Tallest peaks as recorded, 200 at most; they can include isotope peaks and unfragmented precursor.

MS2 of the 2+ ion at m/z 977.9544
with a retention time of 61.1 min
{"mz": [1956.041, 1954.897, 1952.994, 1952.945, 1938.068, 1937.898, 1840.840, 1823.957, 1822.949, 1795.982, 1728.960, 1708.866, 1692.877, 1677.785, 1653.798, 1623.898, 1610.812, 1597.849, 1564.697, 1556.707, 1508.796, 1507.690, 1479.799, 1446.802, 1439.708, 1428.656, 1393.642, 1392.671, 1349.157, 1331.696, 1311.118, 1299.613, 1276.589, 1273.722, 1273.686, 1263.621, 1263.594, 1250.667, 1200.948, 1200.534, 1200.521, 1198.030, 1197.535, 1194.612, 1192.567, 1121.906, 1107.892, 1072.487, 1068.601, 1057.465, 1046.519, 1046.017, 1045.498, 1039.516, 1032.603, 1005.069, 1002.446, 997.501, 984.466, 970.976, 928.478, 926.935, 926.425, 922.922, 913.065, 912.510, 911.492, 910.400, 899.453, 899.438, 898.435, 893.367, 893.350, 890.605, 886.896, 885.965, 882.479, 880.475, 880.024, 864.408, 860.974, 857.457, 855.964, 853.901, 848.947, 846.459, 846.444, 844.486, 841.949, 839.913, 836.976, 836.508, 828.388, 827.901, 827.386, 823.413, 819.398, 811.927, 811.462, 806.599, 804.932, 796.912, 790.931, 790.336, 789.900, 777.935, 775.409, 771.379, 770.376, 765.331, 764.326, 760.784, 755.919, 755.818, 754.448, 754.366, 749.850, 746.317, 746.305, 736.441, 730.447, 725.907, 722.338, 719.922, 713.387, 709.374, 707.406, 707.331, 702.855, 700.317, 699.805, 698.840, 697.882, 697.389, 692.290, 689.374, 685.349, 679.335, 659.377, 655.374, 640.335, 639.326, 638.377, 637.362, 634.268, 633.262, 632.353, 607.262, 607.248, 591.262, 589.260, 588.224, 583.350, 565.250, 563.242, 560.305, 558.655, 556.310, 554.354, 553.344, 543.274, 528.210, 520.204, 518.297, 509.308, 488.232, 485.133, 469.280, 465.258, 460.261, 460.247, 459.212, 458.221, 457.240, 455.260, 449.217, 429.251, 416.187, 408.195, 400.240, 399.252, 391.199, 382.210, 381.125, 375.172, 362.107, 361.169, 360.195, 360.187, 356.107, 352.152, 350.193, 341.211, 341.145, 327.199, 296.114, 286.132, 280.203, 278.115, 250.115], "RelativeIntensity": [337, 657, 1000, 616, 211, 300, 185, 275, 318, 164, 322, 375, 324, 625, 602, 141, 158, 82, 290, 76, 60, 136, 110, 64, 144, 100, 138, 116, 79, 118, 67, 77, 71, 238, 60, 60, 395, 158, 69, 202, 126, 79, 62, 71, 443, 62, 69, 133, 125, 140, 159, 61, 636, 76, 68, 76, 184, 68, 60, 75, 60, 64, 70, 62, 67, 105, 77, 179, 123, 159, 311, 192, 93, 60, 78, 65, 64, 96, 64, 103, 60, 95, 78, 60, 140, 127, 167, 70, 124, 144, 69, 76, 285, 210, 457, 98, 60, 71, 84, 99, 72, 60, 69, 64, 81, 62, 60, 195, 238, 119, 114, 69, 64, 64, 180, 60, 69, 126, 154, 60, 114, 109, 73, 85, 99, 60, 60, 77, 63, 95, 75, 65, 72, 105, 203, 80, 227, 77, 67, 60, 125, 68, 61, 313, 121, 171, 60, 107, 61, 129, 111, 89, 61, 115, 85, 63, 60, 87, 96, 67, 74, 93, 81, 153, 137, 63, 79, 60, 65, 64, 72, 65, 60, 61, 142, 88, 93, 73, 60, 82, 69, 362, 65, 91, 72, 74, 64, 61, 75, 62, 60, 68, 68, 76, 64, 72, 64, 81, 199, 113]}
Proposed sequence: NYLGDEAFFAGMTDYLK (very high, 99%)
Precursor error: +6.3 ppm | Matched intensity: 26% | Backbone bonds with an ion: 12 of 16 | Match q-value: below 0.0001 | Neutral mass: 1953.894 Da | Residues the ladder does not order: T13-K17
Peak identities:
mz,ion
250.115,a2
278.115,b2
391.199,b3
563.242,b5
639.326,y5
692.290,b6
746.305,b7-NH3
770.376,y6
771.379,y6 iso1
827.386,y7
828.388,y7 iso1
893.367,b8-NH3
898.435,y8
899.438,y8 iso1
910.400,b8
1045.498,y9
1057.465,b9
1192.567,y10
1263.594,y11
1392.671,y12
1507.690,y13
1564.697,y14
1677.785,y15
1840.840,y16
1954.897,precursor

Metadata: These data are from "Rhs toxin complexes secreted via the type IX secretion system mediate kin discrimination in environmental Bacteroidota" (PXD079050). The sample was sourced from Chryseobacterium nematophagum. Peptides were generated by digestion with trypsin. For these measurements the instrument was timsTOF HT.